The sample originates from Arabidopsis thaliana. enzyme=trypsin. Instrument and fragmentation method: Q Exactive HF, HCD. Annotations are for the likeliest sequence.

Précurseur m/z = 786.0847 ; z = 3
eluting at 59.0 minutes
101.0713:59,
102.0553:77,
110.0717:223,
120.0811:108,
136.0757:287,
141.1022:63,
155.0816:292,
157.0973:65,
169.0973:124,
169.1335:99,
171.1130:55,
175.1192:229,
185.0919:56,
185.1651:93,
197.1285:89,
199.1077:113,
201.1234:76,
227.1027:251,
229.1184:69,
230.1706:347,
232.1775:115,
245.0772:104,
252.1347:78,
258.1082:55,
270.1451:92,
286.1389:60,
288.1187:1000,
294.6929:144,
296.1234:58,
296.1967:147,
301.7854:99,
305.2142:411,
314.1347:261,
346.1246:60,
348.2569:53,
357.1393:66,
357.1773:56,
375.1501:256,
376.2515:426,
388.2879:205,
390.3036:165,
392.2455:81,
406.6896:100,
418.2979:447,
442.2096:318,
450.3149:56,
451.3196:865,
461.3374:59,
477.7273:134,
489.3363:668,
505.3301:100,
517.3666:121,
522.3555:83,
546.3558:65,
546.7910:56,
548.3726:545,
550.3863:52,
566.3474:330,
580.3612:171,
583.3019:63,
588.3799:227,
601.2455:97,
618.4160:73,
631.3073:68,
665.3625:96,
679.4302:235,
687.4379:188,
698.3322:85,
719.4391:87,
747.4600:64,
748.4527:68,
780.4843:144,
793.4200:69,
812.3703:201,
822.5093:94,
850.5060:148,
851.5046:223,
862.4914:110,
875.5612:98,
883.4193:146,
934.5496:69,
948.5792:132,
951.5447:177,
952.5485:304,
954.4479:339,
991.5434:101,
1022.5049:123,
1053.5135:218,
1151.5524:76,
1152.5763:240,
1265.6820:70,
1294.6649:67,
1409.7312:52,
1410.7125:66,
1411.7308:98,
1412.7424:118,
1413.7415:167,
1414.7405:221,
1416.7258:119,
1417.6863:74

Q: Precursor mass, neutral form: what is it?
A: (m/z − 1.00728) × 3 = 2355.232 Da.

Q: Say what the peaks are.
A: 451.3196 (y1 +K[+304.2071]), 548.3726 (y2 +P), 719.4391 (y4 +GN), 583.3019 (b2 +[+304.2071]-YD), 698.3322 (b3 +D), 812.3703 (b4 +N), 883.4193 (b5 +A), 954.4479 (b6 +A), 1053.5135 (b7 +V), 1152.5763 (b8 +V), 1265.6820 (b9 +I), 101.0713 (Q immonium), 102.0553 (E immonium), 136.0757 (Y immonium), 305.2142 (tag ion)

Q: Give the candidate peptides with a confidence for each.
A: [+304.2071]-YDDNAAVVIDQEGNPK[+304.2071]
Confidence: very strong
Other candidates: n/a

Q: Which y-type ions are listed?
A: y1, y2 and y4.

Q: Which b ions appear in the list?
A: b2, b3, b4, b5, b6, b7, b8 and b9.

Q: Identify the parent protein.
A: Large ribosomal subunit protein uL14c (rpl14, P56792), residues 79 to 94.